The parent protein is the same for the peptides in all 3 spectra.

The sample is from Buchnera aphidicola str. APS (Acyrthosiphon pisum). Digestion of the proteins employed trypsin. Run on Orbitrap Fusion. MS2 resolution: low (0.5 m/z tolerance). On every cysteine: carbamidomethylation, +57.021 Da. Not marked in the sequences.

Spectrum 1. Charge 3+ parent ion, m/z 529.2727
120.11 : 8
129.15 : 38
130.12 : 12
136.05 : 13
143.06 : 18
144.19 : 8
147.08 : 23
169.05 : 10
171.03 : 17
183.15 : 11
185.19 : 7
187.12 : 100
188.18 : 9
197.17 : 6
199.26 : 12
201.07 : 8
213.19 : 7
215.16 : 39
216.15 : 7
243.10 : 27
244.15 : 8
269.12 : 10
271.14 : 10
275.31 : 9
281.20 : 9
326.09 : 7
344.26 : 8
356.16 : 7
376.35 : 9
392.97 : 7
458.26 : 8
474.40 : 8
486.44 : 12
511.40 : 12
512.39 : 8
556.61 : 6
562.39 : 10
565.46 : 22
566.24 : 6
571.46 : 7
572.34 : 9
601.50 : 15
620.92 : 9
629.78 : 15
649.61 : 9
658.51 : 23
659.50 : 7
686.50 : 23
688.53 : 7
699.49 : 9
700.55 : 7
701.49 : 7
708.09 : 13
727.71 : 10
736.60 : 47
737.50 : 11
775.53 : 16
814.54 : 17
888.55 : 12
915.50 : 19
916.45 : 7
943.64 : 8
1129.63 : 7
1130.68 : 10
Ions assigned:
129.15,y1-H2O
147.08,y1
187.12,a2
197.17,b2-H2O
215.16,b2
275.31,y2
376.35,y3
562.39,y5
565.46,y10++
620.92,y11-H2O++
629.78,y11++
686.50,y12++
699.49,y6
915.50,y8
916.45,y8 13C
1129.63,y10
Assignment: TILETLSEHADTQK
Confidence: almost certain

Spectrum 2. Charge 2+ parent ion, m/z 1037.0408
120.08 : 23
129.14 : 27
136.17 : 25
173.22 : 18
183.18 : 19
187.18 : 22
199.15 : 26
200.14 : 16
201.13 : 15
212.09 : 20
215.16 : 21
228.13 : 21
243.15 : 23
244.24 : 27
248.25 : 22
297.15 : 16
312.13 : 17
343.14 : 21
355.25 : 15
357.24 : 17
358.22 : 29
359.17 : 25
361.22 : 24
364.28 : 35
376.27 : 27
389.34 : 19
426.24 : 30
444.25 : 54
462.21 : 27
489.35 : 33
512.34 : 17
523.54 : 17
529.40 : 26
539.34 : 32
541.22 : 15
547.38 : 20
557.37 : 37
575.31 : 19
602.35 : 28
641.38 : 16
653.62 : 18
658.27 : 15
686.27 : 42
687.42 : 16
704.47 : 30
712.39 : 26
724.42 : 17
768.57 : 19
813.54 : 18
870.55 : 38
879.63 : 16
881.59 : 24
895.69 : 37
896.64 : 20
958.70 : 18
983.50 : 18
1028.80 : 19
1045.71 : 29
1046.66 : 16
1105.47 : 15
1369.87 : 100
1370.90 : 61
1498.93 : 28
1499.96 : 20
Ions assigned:
129.14,y1-H2O
228.13,b3-H2O
248.25,y2
343.14,b4-H2O
361.22,b4
376.27,y3
444.25,b5-H2O
462.21,b5
489.35,y4
523.54,y9++
547.38,a6
557.37,b6-H2O
575.31,b6
602.35,y5
686.27,b7-H2O
687.42,b7-H2O 13C
704.47,b7
958.70,y8
1045.71,y9
1046.66,y9 13C
1369.87,y12
1370.90,y12 13C
1498.93,y13
1499.96,y13 13C
Assignment: SGTDTIEPNLSENLLIQTK
Confidence: almost certain

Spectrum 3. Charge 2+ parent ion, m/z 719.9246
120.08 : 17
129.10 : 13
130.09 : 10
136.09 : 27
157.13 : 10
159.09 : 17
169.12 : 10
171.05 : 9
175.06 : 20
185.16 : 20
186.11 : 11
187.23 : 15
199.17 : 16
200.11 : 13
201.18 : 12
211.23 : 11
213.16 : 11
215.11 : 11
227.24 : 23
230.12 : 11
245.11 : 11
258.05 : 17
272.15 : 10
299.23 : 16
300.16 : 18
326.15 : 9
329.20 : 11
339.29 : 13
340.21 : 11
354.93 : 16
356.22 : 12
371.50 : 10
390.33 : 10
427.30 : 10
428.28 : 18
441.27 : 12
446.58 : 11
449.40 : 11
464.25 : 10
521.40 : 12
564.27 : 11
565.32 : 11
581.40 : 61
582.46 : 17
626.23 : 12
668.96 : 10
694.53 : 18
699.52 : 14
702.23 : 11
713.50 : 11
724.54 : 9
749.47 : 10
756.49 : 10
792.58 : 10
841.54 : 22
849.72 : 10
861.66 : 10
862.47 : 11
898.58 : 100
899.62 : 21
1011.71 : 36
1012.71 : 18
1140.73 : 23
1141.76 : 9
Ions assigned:
120.08,Imm-F
157.13,y1-H2O
171.05,b2
175.06,y1
299.23,b3
428.28,b4
581.40,y5
582.46,y5 13C
694.53,y6
841.54,y7
898.58,y8
899.62,y8 13C
1011.71,y9
1012.71,y9 13C
1140.73,y10
1141.76,y10 13C
Assignment: VAQEIGFLPPLVR
Confidence: almost certain

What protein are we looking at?
Flagellar biosynthesis protein FlhA (flhA, P57335).

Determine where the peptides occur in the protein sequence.
VAQEIGFLPPLVR (397-409), TILETLSEHADTQK (559-572), SGTDTIEPNLSENLLIQTK (619-637).

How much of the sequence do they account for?
The protein has 696 residues and they cover 46 of them (7%).